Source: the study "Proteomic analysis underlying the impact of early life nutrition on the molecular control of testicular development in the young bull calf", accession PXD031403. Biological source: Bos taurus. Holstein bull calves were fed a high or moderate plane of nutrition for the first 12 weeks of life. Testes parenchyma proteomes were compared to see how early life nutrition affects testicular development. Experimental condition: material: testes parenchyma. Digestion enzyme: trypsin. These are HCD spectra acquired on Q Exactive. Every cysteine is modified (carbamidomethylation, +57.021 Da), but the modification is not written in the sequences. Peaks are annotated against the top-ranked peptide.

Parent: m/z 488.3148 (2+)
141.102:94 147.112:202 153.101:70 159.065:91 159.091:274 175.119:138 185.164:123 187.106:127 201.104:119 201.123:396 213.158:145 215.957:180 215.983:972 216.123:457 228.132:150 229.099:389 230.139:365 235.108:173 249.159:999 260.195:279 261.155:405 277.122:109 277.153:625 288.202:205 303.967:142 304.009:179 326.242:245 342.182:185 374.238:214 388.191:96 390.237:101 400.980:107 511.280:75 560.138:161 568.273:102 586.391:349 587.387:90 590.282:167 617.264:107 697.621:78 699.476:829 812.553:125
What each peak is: 147.112: y1, 261.155: y2, 374.238: y3, 586.391: y5, 699.476: y6, 812.553: y7, 277.153: b2, 390.237: b3, 249.159: a2, 326.242: internal LIV
Candidate sequences:
1. YLIVLINK - confident, 99%
Calculated mass: 974.6165 Da
Precursor error: -1.4 ppm
Stretches of unproven order: V4-L5